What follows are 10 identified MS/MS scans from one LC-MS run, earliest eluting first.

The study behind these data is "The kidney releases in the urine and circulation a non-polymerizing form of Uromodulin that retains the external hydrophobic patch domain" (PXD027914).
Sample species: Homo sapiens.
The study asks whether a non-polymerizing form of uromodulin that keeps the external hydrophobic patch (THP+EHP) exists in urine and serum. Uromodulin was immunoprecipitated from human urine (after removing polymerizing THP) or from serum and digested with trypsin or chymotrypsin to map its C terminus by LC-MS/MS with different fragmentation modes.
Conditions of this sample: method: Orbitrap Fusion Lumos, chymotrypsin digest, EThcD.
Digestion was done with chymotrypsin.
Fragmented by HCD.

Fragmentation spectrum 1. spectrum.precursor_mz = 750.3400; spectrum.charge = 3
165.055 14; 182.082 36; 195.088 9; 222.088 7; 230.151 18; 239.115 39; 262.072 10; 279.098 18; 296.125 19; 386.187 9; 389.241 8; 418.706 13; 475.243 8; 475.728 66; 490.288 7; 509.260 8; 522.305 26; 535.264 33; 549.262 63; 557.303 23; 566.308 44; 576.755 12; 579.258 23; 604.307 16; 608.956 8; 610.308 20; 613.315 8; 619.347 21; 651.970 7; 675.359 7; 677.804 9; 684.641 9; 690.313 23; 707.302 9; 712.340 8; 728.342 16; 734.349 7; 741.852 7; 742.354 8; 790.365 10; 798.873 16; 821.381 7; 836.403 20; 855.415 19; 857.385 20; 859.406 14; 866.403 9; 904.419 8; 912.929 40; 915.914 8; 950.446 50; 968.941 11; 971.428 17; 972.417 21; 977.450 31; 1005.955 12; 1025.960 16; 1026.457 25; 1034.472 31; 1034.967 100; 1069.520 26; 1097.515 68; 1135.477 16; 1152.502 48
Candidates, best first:
1. THNRTPENFPC(cam)KNLDENY: high
Chemical formula: C95H141N29O33S
Mass error: +0.6 ppm
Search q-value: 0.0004
Peak identities: 182.082 (y1), 239.115 (b2), 279.098 (y2-NH3), 296.125 (y2), 386.187 (int. PC(cam)K), 418.706 (b7++), 475.728 (b8++), 509.260 (b4), 549.262 (b9++), 576.755 (y9++), 610.308 (b5), 613.315 (int. PC(cam)KNL), 677.804 (b11++), 728.342 (int. PC(cam)KNLD), 741.852 (b12++), 742.354 (b12++ isotope), 790.365 (b13-NH3++), 798.873 (b13++), 836.403 (b7), 855.415 (b14++), 904.419 (b15-NH3++), 912.929 (b15++), 950.446 (b8), 968.941 (b16-NH3++), 977.450 (b16++), 1005.955 (y16++), 1025.960 (b17-NH3++), 1026.457 (b17-NH3++ isotope), 1034.472 (b17++), 1069.520 (a9), 1097.515 (b9), 1135.477 (y9-NH3), 1152.502 (y9)

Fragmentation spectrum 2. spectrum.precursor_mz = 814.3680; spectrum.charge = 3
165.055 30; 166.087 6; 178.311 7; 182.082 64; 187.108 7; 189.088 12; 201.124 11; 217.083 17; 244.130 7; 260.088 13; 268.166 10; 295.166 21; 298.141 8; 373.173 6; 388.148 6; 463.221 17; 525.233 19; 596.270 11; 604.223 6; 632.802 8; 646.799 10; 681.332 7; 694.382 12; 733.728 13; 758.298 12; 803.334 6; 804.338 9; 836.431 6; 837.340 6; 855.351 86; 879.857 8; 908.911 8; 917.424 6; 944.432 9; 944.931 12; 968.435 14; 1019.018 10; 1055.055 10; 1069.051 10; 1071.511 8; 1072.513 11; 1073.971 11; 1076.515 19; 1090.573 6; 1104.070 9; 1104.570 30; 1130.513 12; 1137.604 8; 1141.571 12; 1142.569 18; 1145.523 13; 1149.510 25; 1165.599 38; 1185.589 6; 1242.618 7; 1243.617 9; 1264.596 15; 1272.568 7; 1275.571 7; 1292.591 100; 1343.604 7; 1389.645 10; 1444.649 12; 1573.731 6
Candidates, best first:
1. SESGQN(deam)VTARNFPPSQDASGDLY: fairly high
2. SESGQ(deam)NVTARNFPPSQDASGDLY: very low
Chemical formula: C102H153N29O41
Mass error: +1.8 ppm
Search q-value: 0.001
Peak identities, taking the likeliest candidate: 182.082 (y1), 189.088 (a2), 217.083 (b2), 260.088 (int. SGD), 295.166 (y2), 373.173 (int. SGDL), 388.148 (int. SGQN(deam)), 525.233 (int. PPSQD), 596.270 (int. PPSQDA), 604.223 (b6), 646.799 (b12++), 804.338 (b8), 908.911 (b17++), 944.432 (b18++), 944.931 (b18++ isotope), 968.435 (y18-NH3++), 1073.971 (b21++), 1130.513 (b22++), 1145.523 (b11), 1149.510 (y11), 1264.596 (a12), 1275.571 (b12-NH3), 1292.591 (b12), 1389.645 (b13), 1573.731 (b15)

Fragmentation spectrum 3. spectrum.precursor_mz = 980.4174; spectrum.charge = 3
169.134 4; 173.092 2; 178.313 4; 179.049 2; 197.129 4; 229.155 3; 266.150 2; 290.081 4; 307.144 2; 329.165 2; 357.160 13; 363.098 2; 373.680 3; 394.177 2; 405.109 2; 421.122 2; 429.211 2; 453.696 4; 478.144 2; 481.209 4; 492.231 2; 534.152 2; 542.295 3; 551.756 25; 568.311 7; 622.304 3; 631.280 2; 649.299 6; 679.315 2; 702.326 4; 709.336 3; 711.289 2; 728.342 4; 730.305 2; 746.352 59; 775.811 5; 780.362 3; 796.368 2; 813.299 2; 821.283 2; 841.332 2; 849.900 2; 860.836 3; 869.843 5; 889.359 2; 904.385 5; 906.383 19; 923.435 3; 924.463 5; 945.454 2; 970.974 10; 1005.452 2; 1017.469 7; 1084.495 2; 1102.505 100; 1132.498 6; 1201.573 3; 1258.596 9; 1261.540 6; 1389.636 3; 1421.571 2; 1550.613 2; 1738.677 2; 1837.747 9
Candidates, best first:
1. AGDGKLC(cam)SDIDEC(cam)EMGVPVC(cam)PPASSKC(cam): high
Chemical formula: C117H191N33O45S5
Mass error: +1.0 ppm
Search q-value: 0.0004
Peak identities: 169.134 (int. VP-CO), 179.049 (y1), 197.129 (int. VP), 266.150 (int. PPA), 290.081 (int. EC(cam)), 307.144 (y2), 357.160 (int. PVC(cam)), 363.098 (int. C(cam)SD), 373.680 (y7++), 394.177 (y3), 405.109 (int. DEC(cam)), 421.122 (int. C(cam)EM), 429.211 (b5), 453.696 (y8++), 478.144 (int. C(cam)EMG), 481.209 (y4), 534.152 (int. DEC(cam)E), 542.295 (b6), 551.756 (y10++), 568.311 (int. PPASSK), 622.304 (int. PVC(cam)PPA), 631.280 (b12++), 649.299 (y6), 702.326 (b7), 711.289 (b13++), 728.342 (y7-H2O), 746.352 (y7), 775.811 (b14++), 841.332 (b15++), 860.836 (b16-H2O++), 869.843 (b16++), 889.359 (y8-NH3), 904.385 (b9), 906.383 (y8), 1005.452 (y9), 1017.469 (b10), 1084.495 (y10-H2O), 1102.505 (y10), 1132.498 (b11), 1201.573 (y11), 1258.596 (y12), 1261.540 (b12), 1389.636 (y13), 1421.571 (b13), 1550.613 (b14), 1738.677 (b16), 1837.747 (b17)

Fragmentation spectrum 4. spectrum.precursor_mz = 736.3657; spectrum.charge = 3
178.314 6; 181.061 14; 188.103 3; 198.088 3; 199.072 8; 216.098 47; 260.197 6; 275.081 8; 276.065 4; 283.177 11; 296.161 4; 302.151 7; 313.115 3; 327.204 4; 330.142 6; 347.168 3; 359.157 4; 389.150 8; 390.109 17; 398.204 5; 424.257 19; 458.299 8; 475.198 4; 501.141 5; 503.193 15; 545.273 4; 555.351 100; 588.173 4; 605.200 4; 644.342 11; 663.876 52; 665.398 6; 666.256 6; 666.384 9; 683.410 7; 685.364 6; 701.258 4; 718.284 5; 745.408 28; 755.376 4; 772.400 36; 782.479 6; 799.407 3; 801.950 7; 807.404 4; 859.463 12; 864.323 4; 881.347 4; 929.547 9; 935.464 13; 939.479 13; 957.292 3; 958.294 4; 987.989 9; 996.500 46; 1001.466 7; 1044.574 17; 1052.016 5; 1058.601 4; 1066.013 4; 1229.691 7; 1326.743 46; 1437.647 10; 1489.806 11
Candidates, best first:
1. SQNC(cam)DIYPGKDFVQPPTKI: high
Chemical formula: C98H151N25O31S
Mass error: +1.1 ppm
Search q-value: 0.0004
Peak identities: 188.103 (a2), 198.088 (b2-H2O), 199.072 (b2-NH3), 216.098 (b2), 260.197 (y2), 275.081 (int. NC(cam)), 276.065 (int. C(cam)D), 283.177 (int. PGK), 296.161 (int. PPT), 313.115 (b3-NH3), 327.204 (int. PTK), 330.142 (b3), 389.150 (int. C(cam)DI), 390.109 (int. NC(cam)D), 398.204 (int. PGKD), 424.257 (int. PPTK), 458.299 (y4), 503.193 (int. NC(cam)DI), 545.273 (int. PGKDF), 555.351 (y5), 588.173 (b5-NH3), 605.200 (b5), 644.342 (int. PGKDFV), 663.876 (y12++), 665.398 (y6-H2O), 666.384 (y6-NH3), 683.410 (y6), 701.258 (b6-NH3), 718.284 (b6), 745.408 (y13++), 782.479 (y7), 801.950 (y14++), 859.463 (y15++), 864.323 (b7-NH3), 881.347 (b7), 929.547 (y8), 939.479 (y16++), 987.989 (y17-NH3++), 996.500 (y17++), 1044.574 (y9), 1052.016 (y18-NH3++), 1229.691 (y11), 1326.743 (y12), 1489.806 (y13)

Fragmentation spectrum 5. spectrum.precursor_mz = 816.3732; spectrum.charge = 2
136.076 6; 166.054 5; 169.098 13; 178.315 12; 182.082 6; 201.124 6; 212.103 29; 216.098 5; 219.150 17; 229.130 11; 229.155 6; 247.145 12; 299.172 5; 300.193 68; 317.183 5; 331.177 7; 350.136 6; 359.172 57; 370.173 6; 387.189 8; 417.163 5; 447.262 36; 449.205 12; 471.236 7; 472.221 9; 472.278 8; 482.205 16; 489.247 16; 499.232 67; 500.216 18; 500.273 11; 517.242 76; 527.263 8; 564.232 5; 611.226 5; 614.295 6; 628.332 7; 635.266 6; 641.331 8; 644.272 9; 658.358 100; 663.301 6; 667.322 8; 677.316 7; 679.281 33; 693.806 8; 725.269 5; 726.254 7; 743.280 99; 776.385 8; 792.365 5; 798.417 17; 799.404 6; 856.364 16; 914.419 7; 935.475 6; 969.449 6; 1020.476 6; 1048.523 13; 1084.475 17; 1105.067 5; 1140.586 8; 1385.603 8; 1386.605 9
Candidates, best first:
1. VFSDVDLIPM(ox)NDHN: fairly high
Chemical formula: C70H106N18O25S
Mass error: +1.3 ppm
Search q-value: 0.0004
Peak identities: 219.150 (a2), 247.145 (b2), 350.136 (int. FSD), 417.163 (int. SDVD), 449.205 (b4), 472.221 (int. IPM(ox)N), 611.226 (int. PM(ox)NDH), 663.301 (b6), 679.281 (y6-CH4SO), 725.269 (y6-H2O), 726.254 (y6-NH3), 743.280 (y6), 776.385 (b7), 792.365 (y7-CH4SO), 856.364 (y7), 969.449 (y8), 1020.476 (y9-CH4SO), 1084.475 (y9), 1385.603 (y12), 1386.605 (y12 isotope)

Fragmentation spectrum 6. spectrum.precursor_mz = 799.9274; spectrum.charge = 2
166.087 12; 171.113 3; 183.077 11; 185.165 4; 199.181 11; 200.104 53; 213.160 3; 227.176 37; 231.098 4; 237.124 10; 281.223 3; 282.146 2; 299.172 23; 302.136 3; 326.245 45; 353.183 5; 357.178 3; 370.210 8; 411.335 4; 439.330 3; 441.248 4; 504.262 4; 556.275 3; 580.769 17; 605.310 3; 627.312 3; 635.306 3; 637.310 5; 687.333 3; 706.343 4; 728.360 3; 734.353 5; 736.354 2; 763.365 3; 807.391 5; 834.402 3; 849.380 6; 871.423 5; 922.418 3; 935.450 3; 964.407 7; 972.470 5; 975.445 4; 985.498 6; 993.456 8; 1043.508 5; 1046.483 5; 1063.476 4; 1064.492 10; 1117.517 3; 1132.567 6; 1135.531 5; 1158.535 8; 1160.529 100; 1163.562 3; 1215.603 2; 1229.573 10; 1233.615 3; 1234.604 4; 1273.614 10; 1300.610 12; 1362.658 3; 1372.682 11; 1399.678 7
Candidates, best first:
1. IIVIPVDDETPRMT: high
Chemical formula: C70H119N17O23S
Mass error: +1.1 ppm
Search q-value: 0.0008
Peak identities: 185.165 (int. IV-CO), 199.181 (a2), 213.160 (int. IV), 227.176 (b2), 231.098 (int. ET), 326.245 (b3), 411.335 (a4), 439.330 (b4), 504.262 (y4), 580.769 (y10++), 605.310 (y5), 637.310 (y11++), 734.353 (y6), 849.380 (y7), 964.407 (y8), 1063.476 (y9), 1160.529 (y10), 1273.614 (y11), 1372.682 (y12)

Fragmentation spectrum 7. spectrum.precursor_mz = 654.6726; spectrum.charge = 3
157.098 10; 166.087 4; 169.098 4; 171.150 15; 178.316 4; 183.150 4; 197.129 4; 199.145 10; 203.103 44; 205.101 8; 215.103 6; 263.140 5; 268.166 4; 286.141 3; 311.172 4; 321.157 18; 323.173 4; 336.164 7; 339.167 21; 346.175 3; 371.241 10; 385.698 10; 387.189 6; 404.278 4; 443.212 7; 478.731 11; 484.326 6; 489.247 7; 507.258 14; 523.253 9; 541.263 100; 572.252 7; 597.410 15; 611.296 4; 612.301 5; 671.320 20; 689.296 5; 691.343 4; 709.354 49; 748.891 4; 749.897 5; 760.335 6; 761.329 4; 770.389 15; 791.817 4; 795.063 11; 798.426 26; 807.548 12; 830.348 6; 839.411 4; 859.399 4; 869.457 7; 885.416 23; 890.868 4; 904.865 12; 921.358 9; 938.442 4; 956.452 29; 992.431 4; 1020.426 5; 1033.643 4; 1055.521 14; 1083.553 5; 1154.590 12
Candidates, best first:
1. VVPVAGSC(cam)VVDAVPAPGPSPS: high
Chemical formula: C86H140N22O28S
Mass error: +1.6 ppm
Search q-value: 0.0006
Peak identities: 171.150 (a2), 199.145 (b2), 203.103 (y2), 268.166 (int. PVA), 286.141 (int. VDA), 323.173 (int. PAPG), 339.167 (int. PGPS), 387.189 (y4), 507.258 (int. PAPGPS), 523.253 (y6-H2O), 541.263 (y6), 572.252 (int. PVAGSC(cam)), 612.301 (y7), 691.343 (y8-H2O), 709.354 (y8), 770.389 (b8), 869.457 (b9), 1083.553 (b11), 1154.590 (b12)

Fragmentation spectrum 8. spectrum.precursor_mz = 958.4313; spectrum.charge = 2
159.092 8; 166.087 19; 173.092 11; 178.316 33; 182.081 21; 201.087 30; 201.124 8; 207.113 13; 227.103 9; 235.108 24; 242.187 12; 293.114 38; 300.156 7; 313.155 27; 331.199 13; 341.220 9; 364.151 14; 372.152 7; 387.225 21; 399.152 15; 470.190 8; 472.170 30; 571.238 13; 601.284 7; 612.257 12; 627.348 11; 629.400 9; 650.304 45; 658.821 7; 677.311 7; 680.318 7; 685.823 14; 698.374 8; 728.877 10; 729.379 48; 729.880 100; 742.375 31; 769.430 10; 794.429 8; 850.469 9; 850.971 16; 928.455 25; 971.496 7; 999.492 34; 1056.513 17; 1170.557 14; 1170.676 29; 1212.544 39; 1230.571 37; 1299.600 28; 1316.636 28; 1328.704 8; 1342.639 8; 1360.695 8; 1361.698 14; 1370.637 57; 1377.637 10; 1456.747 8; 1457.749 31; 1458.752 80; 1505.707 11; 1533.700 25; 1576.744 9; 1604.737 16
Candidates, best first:
1. RVELEDWAGNEAYAEY as its M+1 isotope: high
Chemical formula: C85H119N21O30
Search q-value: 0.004
Peak identities: 159.092 (imm(W)), 182.081 (y1), 293.114 (y2-H2O), 364.151 (y3-H2O), 372.152 (int. AGNE), 627.348 (b5), 650.304 (b11++), 677.311 (b12-NH3++), 685.823 (b12++), 742.375 (b6), 928.455 (b7), 971.496 (a8), 999.492 (b8), 1056.513 (b9), 1170.557 (b10), 1299.600 (b11), 1342.639 (a12), 1370.637 (b12), 1505.707 (a13), 1533.700 (b13), 1576.744 (a14), 1604.737 (b14)

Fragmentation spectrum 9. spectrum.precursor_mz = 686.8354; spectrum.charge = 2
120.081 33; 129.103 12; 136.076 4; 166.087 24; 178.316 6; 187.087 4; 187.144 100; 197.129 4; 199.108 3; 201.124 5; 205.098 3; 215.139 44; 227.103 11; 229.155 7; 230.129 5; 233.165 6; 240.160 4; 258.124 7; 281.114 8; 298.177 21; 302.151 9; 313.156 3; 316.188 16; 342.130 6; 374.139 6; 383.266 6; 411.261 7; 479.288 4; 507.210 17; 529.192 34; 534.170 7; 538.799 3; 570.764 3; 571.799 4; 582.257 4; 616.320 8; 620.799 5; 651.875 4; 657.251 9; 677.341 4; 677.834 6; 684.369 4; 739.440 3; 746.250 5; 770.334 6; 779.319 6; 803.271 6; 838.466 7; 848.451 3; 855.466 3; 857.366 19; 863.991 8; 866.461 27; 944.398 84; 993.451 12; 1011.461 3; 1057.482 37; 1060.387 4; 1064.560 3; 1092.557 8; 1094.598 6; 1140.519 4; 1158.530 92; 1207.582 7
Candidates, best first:
1. TLTISSLQPEDF and a sodium ion in place of a proton (+21.982 Da), position not fixed by the fragments: fairly high
Peak identities: 120.081 (imm(F)), 166.087 (y1), 187.144 (a2), 197.129 (b2-H2O), 201.124 (int. IS), 215.139 (b2), 281.114 (y2), 298.177 (b3-H2O), 316.188 (b3), 411.261 (b4-H2O), 529.192 (y4), 657.251 (y5), 677.834 (precursor-H2O++), 770.334 (y6), 857.366 (y7), 944.398 (y8), 1057.482 (y9), 1064.560 (a10), 1092.557 (b10), 1140.519 (y10-H2O), 1158.530 (y10), 1207.582 (b11)

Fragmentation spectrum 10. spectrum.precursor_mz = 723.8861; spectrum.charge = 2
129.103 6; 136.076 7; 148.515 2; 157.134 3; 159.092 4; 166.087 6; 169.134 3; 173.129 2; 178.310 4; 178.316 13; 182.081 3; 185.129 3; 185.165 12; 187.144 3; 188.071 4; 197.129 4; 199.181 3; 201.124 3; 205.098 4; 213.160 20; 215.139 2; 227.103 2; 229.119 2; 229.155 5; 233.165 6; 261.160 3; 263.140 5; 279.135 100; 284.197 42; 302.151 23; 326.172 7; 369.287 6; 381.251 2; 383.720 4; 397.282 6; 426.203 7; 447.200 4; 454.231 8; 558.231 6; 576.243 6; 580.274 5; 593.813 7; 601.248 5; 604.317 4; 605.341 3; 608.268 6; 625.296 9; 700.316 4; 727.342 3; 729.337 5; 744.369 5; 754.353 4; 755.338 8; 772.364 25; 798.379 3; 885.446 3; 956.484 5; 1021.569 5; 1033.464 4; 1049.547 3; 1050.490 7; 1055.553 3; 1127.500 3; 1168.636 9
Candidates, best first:
1. VIALPVEQGNFPY: high
Chemical formula: C69H103N15O19
Mass error: +1.5 ppm
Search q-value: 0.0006
Peak identities: 136.076 (imm(Y)), 157.134 (int. IA-CO), 169.134 (int. PV-CO), 182.081 (y1), 185.129 (int. IA), 185.165 (a2), 197.129 (int. PV), 201.124 (int. VE-CO), 213.160 (b2), 229.119 (int. VE), 279.135 (y2), 284.197 (b3), 326.172 (int. PVE), 369.287 (a4), 381.251 (int. ALPV), 397.282 (b4), 426.203 (y3), 447.200 (int. QGNF), 454.231 (int. PVEQ), 625.296 (int. PVEQGN), 1021.569 (b10), 1033.464 (y9-NH3), 1050.490 (y9), 1168.636 (b11)